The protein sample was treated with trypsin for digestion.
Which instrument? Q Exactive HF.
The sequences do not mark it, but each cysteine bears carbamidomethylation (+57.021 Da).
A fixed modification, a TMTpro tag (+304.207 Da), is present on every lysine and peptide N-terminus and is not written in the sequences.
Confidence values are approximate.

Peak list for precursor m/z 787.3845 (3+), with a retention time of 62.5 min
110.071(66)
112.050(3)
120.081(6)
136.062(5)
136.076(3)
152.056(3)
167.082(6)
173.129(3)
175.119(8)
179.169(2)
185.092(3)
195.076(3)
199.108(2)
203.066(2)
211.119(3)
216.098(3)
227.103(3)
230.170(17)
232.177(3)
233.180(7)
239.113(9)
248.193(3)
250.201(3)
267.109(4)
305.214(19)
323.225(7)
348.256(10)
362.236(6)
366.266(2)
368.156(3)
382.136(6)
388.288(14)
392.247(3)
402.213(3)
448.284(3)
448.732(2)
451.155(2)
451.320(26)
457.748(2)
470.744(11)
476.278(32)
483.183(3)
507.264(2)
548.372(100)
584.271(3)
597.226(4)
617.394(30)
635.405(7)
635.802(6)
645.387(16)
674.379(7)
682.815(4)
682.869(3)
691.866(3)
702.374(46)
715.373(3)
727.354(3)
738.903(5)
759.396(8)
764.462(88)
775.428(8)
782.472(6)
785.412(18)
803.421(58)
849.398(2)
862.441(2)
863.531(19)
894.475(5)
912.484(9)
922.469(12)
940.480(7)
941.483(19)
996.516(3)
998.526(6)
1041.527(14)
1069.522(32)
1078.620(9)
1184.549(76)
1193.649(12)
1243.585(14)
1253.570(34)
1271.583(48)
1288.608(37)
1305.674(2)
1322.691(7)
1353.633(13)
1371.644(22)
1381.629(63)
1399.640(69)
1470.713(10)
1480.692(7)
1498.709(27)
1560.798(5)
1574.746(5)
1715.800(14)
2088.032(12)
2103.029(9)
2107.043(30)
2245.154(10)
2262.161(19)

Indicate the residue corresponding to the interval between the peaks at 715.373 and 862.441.
The spacing of 147.068 matches phenylalanine (F), whose residue mass is 147.068.

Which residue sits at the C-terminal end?
K, that is, lysine.

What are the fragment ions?
451.320,y1 +K
548.372,y2 +P
715.373,y3 +S[Phospho]
862.441,y4 +F
362.236,b1 +G
476.278,b2 +N
702.374,b4 +PE
803.421,b5 +T
940.480,b6 +H
470.744,b6++
1069.522,b7 +E
1184.549,b8 +D
1271.583,b9 +S
1399.640,b10 +Q
1498.709,b11 +V
617.394,y3-H3PO4
764.462,y4-H3PO4
863.531,y5-H3PO4
1078.620,y7-H3PO4
1193.649,y8-H3PO4
1322.691,y9-H3PO4
1560.798,y11-H3PO4
785.412,b5-H2O
922.469,b6-H2O
584.271,b8-NH3++
1253.570,b9-H2O
1381.629,b10-H2O
1480.692,b11-H2O
448.284,a2
674.379,a4
775.428,a5
912.484,a6
1041.527,a7
1243.585,a9
1371.644,a10
1470.713,a11
199.108,internal PE-CO
203.066,internal DS
211.119,internal TH-CO
216.098,internal SQ
227.103,internal PE
239.113,internal TH
267.109,internal HE
368.156,internal ETH
382.136,internal HED
483.183,internal THED
110.071,immonium H
120.081,immonium F
305.214,intact tag

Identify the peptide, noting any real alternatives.
1) GNPETHEDSQVFS[Phospho]PK, 0.99